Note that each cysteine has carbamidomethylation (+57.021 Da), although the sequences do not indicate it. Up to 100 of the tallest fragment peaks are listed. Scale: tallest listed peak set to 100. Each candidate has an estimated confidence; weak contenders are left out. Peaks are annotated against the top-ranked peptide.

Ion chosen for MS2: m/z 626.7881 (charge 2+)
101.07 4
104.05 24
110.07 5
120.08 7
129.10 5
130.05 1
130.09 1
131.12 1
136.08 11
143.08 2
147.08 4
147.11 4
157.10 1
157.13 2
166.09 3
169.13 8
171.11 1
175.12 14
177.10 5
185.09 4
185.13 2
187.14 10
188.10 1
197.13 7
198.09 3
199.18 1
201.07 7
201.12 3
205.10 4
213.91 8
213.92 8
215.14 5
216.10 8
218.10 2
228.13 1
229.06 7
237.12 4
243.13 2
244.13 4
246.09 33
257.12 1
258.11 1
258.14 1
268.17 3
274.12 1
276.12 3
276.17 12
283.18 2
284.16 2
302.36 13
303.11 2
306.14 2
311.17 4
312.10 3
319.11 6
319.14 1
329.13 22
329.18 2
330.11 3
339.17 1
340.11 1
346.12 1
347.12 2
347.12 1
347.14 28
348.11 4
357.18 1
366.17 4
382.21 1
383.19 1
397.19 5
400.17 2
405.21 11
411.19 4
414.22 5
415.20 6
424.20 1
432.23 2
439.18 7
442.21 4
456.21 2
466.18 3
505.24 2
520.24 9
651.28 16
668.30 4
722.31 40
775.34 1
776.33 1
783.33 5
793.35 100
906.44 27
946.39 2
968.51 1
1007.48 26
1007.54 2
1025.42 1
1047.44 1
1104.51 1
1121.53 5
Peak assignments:
- 175.12: y(1)
- 276.17: y(2)
- 405.21: y(3)
- 520.24: y(4)
- 651.28: y(5)
- 722.31: y(6)
- 793.35: y(7)
- 906.44: y(8)
- 1007.48: y(9)
- 1121.53: y(10)
- 246.09: b(2)
- 347.14: b(3)
- 775.34: y(7)-H2O
- 776.33: y(7)-NH3
- 1104.51: y(10)-NH3
- 229.06: b(2)-NH3
- 329.13: b(3)-H2O
- 330.11: b(3)-NH3
- 442.21: b(4)-H2O
- 218.10: a(2)
- 319.14: a(3)
- 143.08: int AA
- 157.13: int IA-CO
- 185.13: int IA
- 187.14: int TI-CO
- 188.10: int NT-CO
- 197.13: int TI-H2O
- 198.09: int NT-H2O
- 215.14: int TI
- 216.10: int NT
- 274.12: int AAM
- 311.17: int NTI-H2O
- 329.18: int NTI
- 104.05: imm. M
Candidates, best first:
1. MNTIAAMDETR (0.99)
Mods: none; Explained intensity: 67%; Bonds covered: 10 of 10; Order not fixed by the main ion series: none

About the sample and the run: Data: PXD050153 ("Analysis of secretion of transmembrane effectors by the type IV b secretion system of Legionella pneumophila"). This one is from Legionella pneumophila. Sucrose gradient membrane fractionation into 12 fractions, optional 8 M urea extraction, SDS-PAGE, in-gel trypsin/chymotrypsin digestion; Easy-nLC 1200 reversed phase 57 or 87 min gradient, Q Exactive HF data-dependent HCD. Proteins were subjected to digestion with trypsin. For these spectra the fragmentation method was HCD.